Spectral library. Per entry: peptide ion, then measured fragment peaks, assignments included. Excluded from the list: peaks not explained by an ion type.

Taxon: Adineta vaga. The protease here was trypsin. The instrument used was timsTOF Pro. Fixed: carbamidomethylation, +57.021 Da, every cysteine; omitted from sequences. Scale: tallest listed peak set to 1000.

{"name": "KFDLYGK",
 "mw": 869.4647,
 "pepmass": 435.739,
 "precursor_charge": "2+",
 "masses": [742.378, 595.310, 367.198, 480.284, 376.187, 263.102, 374.174, 504.288, 476.288, 724.367, 487.256, 427.227, 639.351, 667.344, 449.204, 391.201, 650.321, 276.174, 373.191],
 "heights": [1000, 650, 631, 327, 295, 142, 140, 136, 131, 111, 108, 96, 72, 60, 52, 47, 46, 43, 41],
 "annotation": ["y6", "y5", "y3", "y4", "internal-FDL", "internal-FD", "b3-NH3", "b4", "a4", "b6", "b4-NH3", "precursor-NH3^2", "a5", "b5", "internal-DLYG", "b3", "b5-NH3", "b2", "b3-H2O"]}
Chance of being right: 99%

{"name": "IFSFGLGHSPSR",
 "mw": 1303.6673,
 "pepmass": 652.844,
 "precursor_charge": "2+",
 "masses": [810.417, 640.320, 1044.524, 957.489, 596.298, 523.270, 522.766, 753.401, 479.249, 1191.590, 446.239, 359.208, 261.163, 644.335, 623.297, 583.305, 405.715, 233.165, 587.289, 330.182, 348.194, 365.192, 292.127, 318.183, 793.399, 643.834],
 "heights": [1000, 983, 894, 754, 558, 519, 517, 354, 238, 231, 220, 209, 208, 190, 170, 147, 146, 145, 139, 138, 130, 122, 107, 103, 101, 95],
 "annotation": ["y8", "y6", "y10", "y9", "y11^2", "y10^2 isotope", "y10^2", "y7", "y9^2", "y11", "y4", "y3", "b2", "precursor-NH3^2", "y6-NH3", "y5", "y8^2", "a2", "y11-H2O^2", "b3-H2O", "b3", "internal-GLGH", "internal-SFG", "internal-FGL", "y8-NH3", "precursor-H2O^2"]}
Chance of being right: 99%

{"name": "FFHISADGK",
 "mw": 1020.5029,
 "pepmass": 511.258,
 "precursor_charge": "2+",
 "masses": [590.314, 727.375, 477.233, 432.205, 364.192, 437.729, 709.361, 285.136, 818.386, 874.449, 545.288, 223.157, 251.153, 632.322, 390.205, 459.221, 572.304, 800.373],
 "heights": [1000, 951, 874, 791, 333, 197, 196, 185, 179, 161, 149, 115, 95, 90, 80, 77, 73, 69],
 "annotation": ["y6", "y7", "y5", "b3", "y7^2", "y8^2", "y7-H2O", "internal-FH", "b7", "y8", "b4", "internal-HI-CO", "internal-HI", "b5", "y4", "y5-H2O", "y6-H2O", "b7-H2O"]}
Chance of being right: 99%